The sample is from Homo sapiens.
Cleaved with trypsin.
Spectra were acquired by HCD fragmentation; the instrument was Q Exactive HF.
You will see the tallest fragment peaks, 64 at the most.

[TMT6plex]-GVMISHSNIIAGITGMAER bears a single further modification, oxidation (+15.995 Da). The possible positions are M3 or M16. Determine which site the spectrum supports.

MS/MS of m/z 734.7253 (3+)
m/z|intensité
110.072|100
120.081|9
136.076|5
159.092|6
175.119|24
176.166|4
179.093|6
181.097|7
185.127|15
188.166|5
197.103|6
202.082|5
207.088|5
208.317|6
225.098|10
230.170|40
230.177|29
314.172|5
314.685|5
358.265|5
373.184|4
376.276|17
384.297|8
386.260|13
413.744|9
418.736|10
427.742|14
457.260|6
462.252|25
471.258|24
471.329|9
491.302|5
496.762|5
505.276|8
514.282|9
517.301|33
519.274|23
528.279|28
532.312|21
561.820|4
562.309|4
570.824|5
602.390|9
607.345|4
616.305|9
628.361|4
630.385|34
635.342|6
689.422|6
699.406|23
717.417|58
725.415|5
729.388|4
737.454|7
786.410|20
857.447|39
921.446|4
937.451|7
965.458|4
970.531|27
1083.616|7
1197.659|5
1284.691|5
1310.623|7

The modification resides on M16; written in full, [TMT6plex]-GVMISHSNIIAGITGM[Oxidation]AER. With the modification on M16 there is a fit to b3 at 517.301, b4 at 630.385 and b5 at 717.417; with it on M3 there is not.

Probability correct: 99%
Assigned peaks: 110.07 Imm-H; 717.42 b5; 230.17 cleaved tag; 857.45 y9-CH4SO; 630.39 b4; 517.30 b3; 528.28 b8++; 970.53 y10-CH4SO; 462.25 b7-H2O++; 471.26 b7++; 175.12 y1; 699.41 b5-H2O; 519.27 b8-H2O++; 786.41 y8-CH4SO; 185.13 int IA; 427.74 b6++; 386.26 b2; 418.74 b6-H2O++; 225.10 int SH; 602.39 a4; 616.31 y6-CH4SO; 1083.62 y11-CH4SO; 689.42 a5; 197.10 int SH-CO; 1197.66 y12-CH4SO; 358.27 a2; 207.09 int SH-H2O; 202.08 int SN; 1284.69 y13-CH4SO; 921.45 y9; 729.39 y7-CH4SO